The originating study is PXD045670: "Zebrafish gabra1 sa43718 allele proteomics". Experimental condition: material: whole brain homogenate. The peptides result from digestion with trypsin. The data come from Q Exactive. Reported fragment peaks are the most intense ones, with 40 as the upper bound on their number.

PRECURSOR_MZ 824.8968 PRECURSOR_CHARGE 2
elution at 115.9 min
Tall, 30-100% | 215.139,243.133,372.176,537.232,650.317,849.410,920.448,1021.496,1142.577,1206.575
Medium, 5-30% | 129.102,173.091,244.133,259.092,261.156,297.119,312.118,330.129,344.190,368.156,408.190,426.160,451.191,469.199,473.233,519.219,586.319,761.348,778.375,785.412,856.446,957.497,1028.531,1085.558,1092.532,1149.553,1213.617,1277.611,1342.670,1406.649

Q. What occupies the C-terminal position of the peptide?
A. Lysine [K].

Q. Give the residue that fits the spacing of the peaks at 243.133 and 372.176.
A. The spacing comes out at 129.043. That corresponds to glutamate (E), residue mass 129.043.

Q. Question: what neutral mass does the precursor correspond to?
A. Taking the proton mass 1.00728 off the m/z and then multiplying by 2 gives 1647.779 Da.

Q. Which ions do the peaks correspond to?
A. 261.156: y2 +NK; 408.190: y3 +M(ox); 537.232: y4 +E; 650.317: y5 +I; 778.375: y6 +Q; 849.410: y7 +A; 920.448: y8 +A; 1021.496: y9 +T; 1092.532: y10 +A; 1149.553: y11 +G; 1206.575: y12 +G; 1277.611: y13 +A; 1406.649: y14 +E; 243.133: b2 +LE; 372.176: b3 +E; 129.102: y1-H2O; 344.190: y3-CH4SO; 473.233: y4-CH4SO; 519.219: y4-H2O; 586.319: y5-CH4SO; 761.348: y6-NH3; 785.412: y7-CH4SO; 856.446: y8-CH4SO; 957.497: y9-CH4SO; 1028.531: y10-CH4SO; 1085.558: y11-CH4SO; 1142.577: y12-CH4SO; 1213.617: y13-CH4SO; 215.139: a2; 173.091: int. AT; 259.092: int. EE; 312.118: int. EEA-H2O; 330.129: int. EEA

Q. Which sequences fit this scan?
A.
  LEEAGGATAAQIEM(ox)NK - secure, 99%

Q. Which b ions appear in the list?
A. b2 and b3.

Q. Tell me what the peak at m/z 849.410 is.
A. The peak at m/z 849.410 is the ion y7, which here means the last 7 residues (AQIEMNK), charge 1+.

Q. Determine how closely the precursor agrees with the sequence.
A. Since the calculated m/z is 824.8960, the error works out to +1.0 ppm.